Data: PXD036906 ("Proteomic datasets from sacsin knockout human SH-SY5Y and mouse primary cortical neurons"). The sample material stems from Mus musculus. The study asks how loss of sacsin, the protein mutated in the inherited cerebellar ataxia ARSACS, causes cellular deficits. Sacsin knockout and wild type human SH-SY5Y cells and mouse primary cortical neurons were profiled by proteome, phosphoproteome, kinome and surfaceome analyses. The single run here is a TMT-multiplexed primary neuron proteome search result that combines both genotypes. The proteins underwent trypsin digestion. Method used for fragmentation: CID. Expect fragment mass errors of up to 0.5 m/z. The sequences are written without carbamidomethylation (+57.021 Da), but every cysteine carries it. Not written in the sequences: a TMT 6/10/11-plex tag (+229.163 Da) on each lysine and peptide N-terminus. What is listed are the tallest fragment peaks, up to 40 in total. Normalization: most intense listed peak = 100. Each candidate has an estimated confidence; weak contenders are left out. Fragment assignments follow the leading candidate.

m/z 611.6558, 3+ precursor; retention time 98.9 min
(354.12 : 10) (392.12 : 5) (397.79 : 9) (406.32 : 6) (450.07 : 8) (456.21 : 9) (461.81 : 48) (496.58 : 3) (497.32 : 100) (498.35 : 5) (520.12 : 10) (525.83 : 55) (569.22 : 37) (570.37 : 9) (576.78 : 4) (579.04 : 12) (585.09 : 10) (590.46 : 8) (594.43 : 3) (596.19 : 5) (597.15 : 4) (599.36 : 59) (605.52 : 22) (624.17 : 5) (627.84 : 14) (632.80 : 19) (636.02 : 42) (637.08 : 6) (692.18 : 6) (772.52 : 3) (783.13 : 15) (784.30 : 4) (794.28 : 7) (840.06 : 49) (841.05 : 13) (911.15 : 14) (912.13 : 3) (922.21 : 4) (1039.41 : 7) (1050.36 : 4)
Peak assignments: 392.12 is y6++, 397.79 is b5++, 450.07 is y3, 456.21 is b2 or y8++, 461.81 is b6++, 497.32 is b7++, 520.12 is y9++, 525.83 is b8++, 569.22 is b3, 570.37 is b3 M+1, 579.04 is y4, 590.46 is b9-H2O++, 599.36 is b9++, 605.52 is p-H2O+++, 627.84 is b10++, 632.80 is y11++, 636.02 is y5, 637.08 is y5 M+1, 692.18 is b11++, 783.13 is y6, 784.30 is y6 M+1, 794.28 is b5, 840.06 is y7, 841.05 is y7 M+1, 911.15 is y8, 912.13 is y8 M+1, 1050.36 is b8
Sequence: LLLPQQAGFGECDR (0.99)
Share of listed intensity explained: 89%
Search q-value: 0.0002